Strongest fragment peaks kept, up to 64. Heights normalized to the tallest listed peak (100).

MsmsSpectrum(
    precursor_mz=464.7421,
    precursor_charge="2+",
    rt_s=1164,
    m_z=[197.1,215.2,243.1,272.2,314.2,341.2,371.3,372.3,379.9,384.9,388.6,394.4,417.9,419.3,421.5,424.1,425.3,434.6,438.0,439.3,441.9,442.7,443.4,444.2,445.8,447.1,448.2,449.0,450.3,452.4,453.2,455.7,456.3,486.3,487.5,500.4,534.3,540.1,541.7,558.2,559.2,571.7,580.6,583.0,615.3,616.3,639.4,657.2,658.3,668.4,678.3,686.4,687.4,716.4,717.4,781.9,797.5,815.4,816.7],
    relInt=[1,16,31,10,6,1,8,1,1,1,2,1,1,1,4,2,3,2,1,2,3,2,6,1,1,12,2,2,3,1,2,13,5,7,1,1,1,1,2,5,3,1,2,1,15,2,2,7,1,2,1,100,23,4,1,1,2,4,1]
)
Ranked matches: {"IEAEDVPR": "99%"}
Theoretical neutral mass: 927.4662 Da
Share of listed intensity explained: 77%
Backbone bonds with an ion: 6 of 7
From protein: carboxypeptidase Taq (Tb11.02.0100, Q386R0)
Position in protein: 375-382
Protein's organism: Trypanosoma brucei
Measured neutral mass: 927.470 Da
Residues whose order the peaks leave open: P7-R8
Peak assignments:
  686.4 y6
  243.1 b2
  687.4 y6 M+1
  215.2 a2
  615.3 y5
  455.7 p-H2O(2+)
  272.2 y2
  371.3 y3
  486.3 y4
  657.2 b6
  443.4 b4
  314.2 b3
  558.2 b5
  815.4 y7
  425.3 b4-H2O
  616.3 y5 M+1
  797.5 y7-H2O
  444.2 b4 M+1
  487.5 y4 M+1
  372.3 y3 M+1
  658.3 b6 M+1

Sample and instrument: This one is from Trypanosoma brucei. The sample: material: cell lysate; treatment: affinity pull-down with TbUMSBP2 bait; extract: high-salt eluate, SDS-PAGE gel band, tryptic digest. The protein sample was treated with trypsin for digestion. MS/MS on LTQ Orbitrap, fragmentation by CID. Fragment tolerance: 0.5 m/z.